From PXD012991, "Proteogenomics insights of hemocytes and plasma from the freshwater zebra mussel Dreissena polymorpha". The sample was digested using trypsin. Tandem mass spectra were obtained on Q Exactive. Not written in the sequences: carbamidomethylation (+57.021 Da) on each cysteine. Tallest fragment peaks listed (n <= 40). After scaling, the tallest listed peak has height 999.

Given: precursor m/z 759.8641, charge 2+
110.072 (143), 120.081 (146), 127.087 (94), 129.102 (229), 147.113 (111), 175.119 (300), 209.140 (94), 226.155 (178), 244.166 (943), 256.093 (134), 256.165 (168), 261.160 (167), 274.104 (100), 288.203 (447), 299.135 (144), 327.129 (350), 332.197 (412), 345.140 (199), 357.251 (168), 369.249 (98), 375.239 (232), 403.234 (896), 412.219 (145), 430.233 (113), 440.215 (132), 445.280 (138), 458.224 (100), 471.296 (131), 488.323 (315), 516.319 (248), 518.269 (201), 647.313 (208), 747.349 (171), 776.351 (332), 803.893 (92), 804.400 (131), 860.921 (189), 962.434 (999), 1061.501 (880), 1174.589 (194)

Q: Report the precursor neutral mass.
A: In daltons, 1517.714, from (m/z − 1.00728) × 2.

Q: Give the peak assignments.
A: 175.119 y1 +R; 518.269 y5; 647.313 y6 +E; 776.351 y7 +E; 962.434 y8 +W; 1061.501 y9 +V; 1174.589 y10 +I; 274.104 b3 +EGS; 345.140 b4 +A; 458.224 b5 +I; 256.093 b3-H2O; 327.129 b4-H2O; 440.215 b5-H2O; 430.233 a5

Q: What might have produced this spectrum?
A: EGSAIVWEEGTGQR
Certainty: high, 99%

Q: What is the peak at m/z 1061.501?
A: The m/z 1061.501 peak is y9, meaning the last 9 residues (VWEEGTGQR), charge 1+.

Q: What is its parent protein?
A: Reelin (DPMN_131701, A0A9D4FR46), residues 1921 to 1934; the same sequence is also encoded elsewhere (other genes: 1).

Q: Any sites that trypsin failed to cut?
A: No missed cleavages.

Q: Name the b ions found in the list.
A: b3, b4 and b5.